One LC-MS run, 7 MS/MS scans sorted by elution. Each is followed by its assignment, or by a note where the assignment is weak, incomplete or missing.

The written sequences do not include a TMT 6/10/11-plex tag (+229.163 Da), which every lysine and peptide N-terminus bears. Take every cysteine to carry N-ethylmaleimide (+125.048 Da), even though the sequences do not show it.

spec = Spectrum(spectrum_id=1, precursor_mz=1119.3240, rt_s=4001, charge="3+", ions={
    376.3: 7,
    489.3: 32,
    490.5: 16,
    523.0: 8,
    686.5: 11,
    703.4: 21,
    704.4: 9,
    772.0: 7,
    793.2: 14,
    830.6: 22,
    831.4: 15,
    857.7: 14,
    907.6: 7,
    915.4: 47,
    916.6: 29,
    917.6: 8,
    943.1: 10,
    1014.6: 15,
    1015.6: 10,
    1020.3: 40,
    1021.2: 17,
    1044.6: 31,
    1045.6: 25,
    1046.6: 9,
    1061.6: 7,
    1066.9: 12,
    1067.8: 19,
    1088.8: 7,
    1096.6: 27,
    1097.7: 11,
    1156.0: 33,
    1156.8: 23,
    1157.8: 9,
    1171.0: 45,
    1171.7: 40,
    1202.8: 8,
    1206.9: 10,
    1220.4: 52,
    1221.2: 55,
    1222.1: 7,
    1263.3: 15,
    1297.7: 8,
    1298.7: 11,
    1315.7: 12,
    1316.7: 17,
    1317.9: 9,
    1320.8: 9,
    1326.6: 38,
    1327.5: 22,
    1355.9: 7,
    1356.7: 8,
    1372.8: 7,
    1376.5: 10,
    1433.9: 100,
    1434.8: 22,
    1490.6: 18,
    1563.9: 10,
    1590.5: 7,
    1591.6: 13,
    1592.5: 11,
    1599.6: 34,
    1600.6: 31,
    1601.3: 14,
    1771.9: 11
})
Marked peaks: 376.3: y1, 489.3: y2, 523.0: b6++, 686.5: y8++ or y4-NH3, 703.4: y4, 704.4: y4 M+1, 793.2: y11++, 830.6: b4, 831.4: b4 M+1, 857.7: y12++, 915.4: y6, 916.6: y6 M+1, 1014.6: y7, 1015.6: y7 M+1, 1020.3: y15++, 1044.6: b6, 1045.6: b6 M+1, 1067.8: y16-H2O++, 1156.0: y18++, 1171.0: b17++, 1202.8: b8, 1220.4: b18++, 1297.7: b9-H2O, 1298.7: b9-NH3, 1315.7: b9, 1326.6: b20++, 1355.9: y22++
Suggested sequence: GKADVDASLPEVEGGVKVPDVDIK as its M+2 isotope
Confidence: 99%
Mods: only the fixed ones
Elemental formula: C138[13C]16H257N31[15N]4O46
Share of listed intensity explained: 47%
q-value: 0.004
Order taken from the database: G1-K2, A3-D4, V5-D6, A7-S8, P10-V12, G14-K17, P19-D20, V21-D22

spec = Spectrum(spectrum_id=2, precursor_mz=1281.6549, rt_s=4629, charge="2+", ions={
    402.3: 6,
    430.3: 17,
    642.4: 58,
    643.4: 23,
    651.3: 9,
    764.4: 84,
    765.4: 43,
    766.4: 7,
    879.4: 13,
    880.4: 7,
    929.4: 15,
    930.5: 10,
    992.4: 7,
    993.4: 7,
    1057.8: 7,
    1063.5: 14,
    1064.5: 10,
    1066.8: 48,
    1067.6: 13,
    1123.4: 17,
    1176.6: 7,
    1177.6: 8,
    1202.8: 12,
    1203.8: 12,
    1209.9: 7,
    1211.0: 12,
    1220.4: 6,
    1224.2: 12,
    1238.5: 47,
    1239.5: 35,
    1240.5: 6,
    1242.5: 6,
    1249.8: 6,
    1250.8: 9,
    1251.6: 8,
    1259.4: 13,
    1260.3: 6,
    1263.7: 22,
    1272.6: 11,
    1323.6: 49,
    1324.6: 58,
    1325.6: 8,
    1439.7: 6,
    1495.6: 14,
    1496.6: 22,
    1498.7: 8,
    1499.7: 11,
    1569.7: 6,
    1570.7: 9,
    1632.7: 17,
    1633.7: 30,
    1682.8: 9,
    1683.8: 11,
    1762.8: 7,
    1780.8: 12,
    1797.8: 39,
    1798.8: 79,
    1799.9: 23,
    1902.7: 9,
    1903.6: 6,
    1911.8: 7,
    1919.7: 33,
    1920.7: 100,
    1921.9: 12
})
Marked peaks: 402.3: a2, 430.3: b2, 642.4: b4, 643.4: b4 M+1, 651.3: y6, 764.4: y7, 765.4: y7 M+1, 879.4: y8, 880.4: y8 M+1, 929.4: b7, 930.5: b7 M+1, 992.4: y9, 1063.5: y10, 1064.5: y10 M+1, 1066.8: y20++ or b8, 1123.4: b9, 1176.6: y11, 1220.4: b10-H2O, 1238.5: b10, 1239.5: b10 M+1, 1323.6: y12, 1495.6: y14, 1498.7: b12, 1569.7: b13, 1632.7: y15, 1682.8: b14, 1683.8: b14 M+1, 1797.8: b15, 1902.7: y18-NH3, 1903.6: y18-NH3 M+1, 1919.7: y18
Suggested sequence: SIPDGTEHGDFLALDLGGTNFR as its M+1 isotope
Confidence: 95%
Mods: only the fixed ones
Elemental formula: C110[13C]4H174N29[15N]O37
Share of listed intensity explained: 54%
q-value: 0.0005
Order taken from the database: S1-I2, P3-D4, G5-E7, G17-R22

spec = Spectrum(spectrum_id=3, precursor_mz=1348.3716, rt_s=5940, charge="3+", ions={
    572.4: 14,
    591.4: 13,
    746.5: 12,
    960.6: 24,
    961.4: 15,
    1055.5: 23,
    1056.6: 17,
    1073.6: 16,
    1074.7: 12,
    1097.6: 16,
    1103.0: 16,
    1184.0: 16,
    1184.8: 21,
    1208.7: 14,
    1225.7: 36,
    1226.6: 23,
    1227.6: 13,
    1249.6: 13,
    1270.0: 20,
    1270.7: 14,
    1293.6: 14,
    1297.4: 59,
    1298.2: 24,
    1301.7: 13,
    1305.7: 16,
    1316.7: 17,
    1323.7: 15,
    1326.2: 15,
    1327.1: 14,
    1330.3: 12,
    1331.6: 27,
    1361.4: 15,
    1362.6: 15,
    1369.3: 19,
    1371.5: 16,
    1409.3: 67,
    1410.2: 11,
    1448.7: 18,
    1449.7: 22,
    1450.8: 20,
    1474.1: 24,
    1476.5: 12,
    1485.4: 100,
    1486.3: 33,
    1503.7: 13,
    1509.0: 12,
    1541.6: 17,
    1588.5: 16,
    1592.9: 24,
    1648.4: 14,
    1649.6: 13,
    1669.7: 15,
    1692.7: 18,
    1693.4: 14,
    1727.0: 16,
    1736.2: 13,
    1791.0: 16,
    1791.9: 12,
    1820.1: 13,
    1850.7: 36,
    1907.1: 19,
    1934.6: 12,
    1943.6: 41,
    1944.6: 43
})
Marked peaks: 572.4: b3, 591.4: y3, 746.5: b5, 960.6: b7, 961.4: b7 M+1, 1073.6: b8, 1074.7: b8 M+1, 1103.0: y16++, 1184.8: y17++, 1208.7: y9-NH3, 1225.7: y9, 1226.6: y9 M+1, 1249.6: y18++, 1297.4: y19++, 1301.7: b9, 1323.7: y10-NH3, 1371.5: y20++, 1409.3: b20++, 1448.7: b10, 1474.1: b21++, 1476.5: y21-H2O++, 1485.4: y21++, 1503.7: y11, 1541.6: y22++, 1588.5: b24++, 1669.7: b25++, 1692.7: y25++, 1736.2: y26++, 1850.7: y28++
Suggested sequence: ITQSSLTICFPEYTGAN[Deamidated]KYDEAASYIQSK as its M+1 isotope
Confidence: 90%
Mods: deamidation on N17
Elemental formula: C173[13C]12H284N37[15N]3O58S
Share of listed intensity explained: 52%
Order taken from the database: T2-Q3, L6-T7, T14-K18, Y19-D20, A22-S24, Q27-K29

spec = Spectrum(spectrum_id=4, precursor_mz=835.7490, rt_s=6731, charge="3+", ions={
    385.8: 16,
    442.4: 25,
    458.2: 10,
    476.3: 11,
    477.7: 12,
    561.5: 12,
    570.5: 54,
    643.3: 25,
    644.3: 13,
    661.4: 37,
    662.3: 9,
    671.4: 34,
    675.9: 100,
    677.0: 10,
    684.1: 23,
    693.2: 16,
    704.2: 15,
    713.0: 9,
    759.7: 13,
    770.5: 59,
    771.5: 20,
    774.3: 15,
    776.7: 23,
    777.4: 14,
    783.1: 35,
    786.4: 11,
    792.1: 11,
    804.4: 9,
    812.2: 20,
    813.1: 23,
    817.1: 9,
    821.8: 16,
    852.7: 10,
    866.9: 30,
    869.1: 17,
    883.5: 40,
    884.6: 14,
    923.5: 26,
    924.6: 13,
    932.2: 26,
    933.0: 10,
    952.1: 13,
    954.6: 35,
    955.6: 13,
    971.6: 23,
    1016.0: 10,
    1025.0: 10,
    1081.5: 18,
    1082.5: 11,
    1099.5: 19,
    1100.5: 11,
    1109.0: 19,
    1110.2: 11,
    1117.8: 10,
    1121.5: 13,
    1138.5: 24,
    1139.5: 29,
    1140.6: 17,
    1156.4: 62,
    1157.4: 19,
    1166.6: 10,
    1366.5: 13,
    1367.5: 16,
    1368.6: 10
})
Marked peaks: none made
Suggested sequence: unassigned

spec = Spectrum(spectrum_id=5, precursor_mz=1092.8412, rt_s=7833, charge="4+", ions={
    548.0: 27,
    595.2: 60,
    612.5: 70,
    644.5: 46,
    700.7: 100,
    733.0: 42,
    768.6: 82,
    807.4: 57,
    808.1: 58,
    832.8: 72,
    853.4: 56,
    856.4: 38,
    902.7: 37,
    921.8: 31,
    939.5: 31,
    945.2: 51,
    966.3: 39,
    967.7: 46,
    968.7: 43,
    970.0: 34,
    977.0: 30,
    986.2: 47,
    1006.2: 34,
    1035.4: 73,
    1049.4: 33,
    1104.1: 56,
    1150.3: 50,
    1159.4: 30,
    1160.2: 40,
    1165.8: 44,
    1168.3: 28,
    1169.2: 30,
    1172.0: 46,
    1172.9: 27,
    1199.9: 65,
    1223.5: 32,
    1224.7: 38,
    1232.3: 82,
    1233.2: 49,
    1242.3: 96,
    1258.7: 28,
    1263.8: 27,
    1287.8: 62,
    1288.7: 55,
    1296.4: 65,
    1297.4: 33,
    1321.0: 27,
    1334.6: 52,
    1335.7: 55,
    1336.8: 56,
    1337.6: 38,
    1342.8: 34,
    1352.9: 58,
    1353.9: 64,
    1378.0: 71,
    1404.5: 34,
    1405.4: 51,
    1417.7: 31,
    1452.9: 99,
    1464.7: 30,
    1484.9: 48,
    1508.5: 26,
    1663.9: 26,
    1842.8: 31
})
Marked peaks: 548.0: b7++, 595.2: b3, 612.5: b8++, 644.5: y6, 733.0: b10++, 768.6: b11++, 853.4: b5, 856.4: y8, 945.2: y23+++, 966.3: b6, 1035.4: y17++, 1104.1: y18++, 1150.3: b17++, 1199.9: b18++, 1223.5: b8, 1232.3: y20++, 1242.3: b28+++, 1258.7: y31+++, 1263.8: b19++, 1296.4: y21++, 1336.8: b9, 1337.6: b9 M+1, 1352.9: y22++, 1378.0: b21++, 1464.7: b10, 1484.9: b23++, 1663.9: b12
Suggested sequence: LHDEEIQELQAQIQEQHVQIDVDVSKPDLTAALR as its M+1 isotope
Confidence: 70%
Other possibilities: LHDEEIQELQAQIQEQHVQ[Deamidated]IDVDVSKPDLTAALR - 10%
The 1 Da shift has two readings: isotope or deamidation.

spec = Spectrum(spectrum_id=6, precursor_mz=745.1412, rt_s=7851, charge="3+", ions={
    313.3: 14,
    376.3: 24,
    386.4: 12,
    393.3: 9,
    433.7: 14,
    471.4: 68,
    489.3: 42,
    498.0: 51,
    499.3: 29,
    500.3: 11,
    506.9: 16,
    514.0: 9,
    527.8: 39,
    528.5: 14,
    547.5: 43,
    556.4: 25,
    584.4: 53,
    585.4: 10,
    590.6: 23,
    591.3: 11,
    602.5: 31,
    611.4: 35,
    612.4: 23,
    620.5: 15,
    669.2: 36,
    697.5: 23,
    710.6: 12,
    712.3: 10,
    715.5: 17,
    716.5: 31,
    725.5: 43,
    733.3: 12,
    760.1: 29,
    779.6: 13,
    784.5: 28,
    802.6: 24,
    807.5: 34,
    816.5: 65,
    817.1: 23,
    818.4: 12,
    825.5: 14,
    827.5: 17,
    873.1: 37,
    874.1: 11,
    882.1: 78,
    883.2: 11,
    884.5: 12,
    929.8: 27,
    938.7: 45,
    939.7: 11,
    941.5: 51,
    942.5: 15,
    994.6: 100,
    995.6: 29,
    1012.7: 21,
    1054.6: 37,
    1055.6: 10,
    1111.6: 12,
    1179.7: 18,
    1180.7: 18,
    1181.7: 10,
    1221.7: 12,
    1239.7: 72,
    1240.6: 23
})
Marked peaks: 376.3: y1, 471.4: b9++ or a3, 489.3: y2, 498.0: y7++, 499.3: b3, 500.3: b3 M+1, 527.8: b10++, 547.5: b11-H2O++, 556.4: b11++, 584.4: y3-H2O, 590.6: y9++, 602.5: y3, 611.4: b12-H2O++, 620.5: b12++, 669.2: b13++, 697.5: y4-H2O, 715.5: y4, 716.5: b14-H2O++, 725.5: b14++, 760.1: b15++, 784.5: y5, 802.6: y15-H2O++, 807.5: b16-H2O++, 816.5: b16++, 827.5: b7, 873.1: b17++, 884.5: b8, 929.8: b18++, 941.5: b9, 942.5: b9 M+1, 994.6: y7, 995.6: y7 M+1, 1054.6: b10, 1055.6: b10 M+1, 1111.6: b11, 1179.7: y9, 1221.7: b12-H2O, 1239.7: b12, 1240.6: b12 M+1
Suggested sequence: VAVLGASGGIGQPLS[Dehydrated]LLLK
Confidence: 80%

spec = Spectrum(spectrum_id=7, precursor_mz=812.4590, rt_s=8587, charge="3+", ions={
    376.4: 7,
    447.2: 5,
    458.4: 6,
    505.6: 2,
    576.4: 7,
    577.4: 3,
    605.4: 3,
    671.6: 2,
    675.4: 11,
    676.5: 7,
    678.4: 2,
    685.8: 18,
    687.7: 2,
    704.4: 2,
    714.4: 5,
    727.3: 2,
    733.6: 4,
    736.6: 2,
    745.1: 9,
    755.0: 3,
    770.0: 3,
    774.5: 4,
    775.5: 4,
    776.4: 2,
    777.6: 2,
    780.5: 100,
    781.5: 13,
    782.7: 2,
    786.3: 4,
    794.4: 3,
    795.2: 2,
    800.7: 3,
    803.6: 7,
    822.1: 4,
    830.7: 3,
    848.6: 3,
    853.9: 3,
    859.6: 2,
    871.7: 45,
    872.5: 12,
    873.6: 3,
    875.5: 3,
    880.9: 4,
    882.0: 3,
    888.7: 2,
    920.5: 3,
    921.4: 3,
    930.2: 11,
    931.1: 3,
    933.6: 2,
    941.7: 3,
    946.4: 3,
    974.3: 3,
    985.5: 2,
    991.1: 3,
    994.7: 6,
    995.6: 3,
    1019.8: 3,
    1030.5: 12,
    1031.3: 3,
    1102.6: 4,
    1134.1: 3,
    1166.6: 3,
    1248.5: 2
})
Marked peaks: 376.4: y1, 447.2: y2, 576.4: y3, 577.4: y3 M+1, 675.4: y4, 676.5: y4 M+1, 745.1: b12++, 774.5: y5, 780.5: b13++, 871.7: b15-H2O++, 875.5: y6, 930.2: b16++, 1030.5: b18++
Suggested sequence: SGELAVQALDQFATVVEAK as its M+1 isotope
Confidence: 65%
Other possibilities: SGELAVQALDQ[Deamidated]FATVVEAK - 10%; SGELAVQ[Deamidated]ALDQFATVVEAK - 10%

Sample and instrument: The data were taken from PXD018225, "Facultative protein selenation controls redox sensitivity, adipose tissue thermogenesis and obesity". This one is from Mus musculus. The sample was digested using trypsin. MS/MS on LTQ Orbitrap Velos, fragmentation by CID. Expect fragment mass errors of up to 0.5 m/z.